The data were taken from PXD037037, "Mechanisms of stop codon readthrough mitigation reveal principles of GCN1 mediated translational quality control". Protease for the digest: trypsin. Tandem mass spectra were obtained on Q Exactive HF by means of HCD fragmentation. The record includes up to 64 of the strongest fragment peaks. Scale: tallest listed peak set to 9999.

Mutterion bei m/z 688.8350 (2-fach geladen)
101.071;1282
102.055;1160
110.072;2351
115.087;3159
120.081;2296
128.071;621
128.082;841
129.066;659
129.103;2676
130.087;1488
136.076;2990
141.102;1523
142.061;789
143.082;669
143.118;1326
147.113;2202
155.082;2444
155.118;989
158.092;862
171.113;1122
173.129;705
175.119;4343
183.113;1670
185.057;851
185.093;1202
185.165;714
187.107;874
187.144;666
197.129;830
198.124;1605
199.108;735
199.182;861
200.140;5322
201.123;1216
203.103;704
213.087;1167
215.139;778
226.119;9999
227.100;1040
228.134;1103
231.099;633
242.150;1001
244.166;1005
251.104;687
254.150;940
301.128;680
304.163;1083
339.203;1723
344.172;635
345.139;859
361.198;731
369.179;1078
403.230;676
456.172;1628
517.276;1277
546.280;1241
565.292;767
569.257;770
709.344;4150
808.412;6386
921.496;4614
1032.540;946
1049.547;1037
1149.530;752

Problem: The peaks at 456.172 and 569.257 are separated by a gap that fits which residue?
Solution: Spacing 113.085 -> leucine or isoleucine (L/I), residue mass 113.084.

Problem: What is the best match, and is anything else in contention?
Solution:
1. DDPQIVYNAWR | confident

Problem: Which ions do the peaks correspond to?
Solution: y1 = 175.12 | y2 = 361.20 | y4 = 546.28 | y5 = 709.34 | y6 = 808.41 | y7 = 921.50 | y8 = 1049.55 | b4 = 456.17 | b5 = 569.26 | y1-NH3 = 158.09 | y2-NH3 = 344.17 | y9-NH3²⁺ = 565.29 | int. PQI = 339.20 | immonium Q = 101.07 | immonium Y = 136.08

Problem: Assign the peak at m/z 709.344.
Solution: The ion y5 gives the peak at m/z 709.344; it corresponds to the last 5 residues (YNAWR), charge 1+.

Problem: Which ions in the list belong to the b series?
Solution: b4 and b5.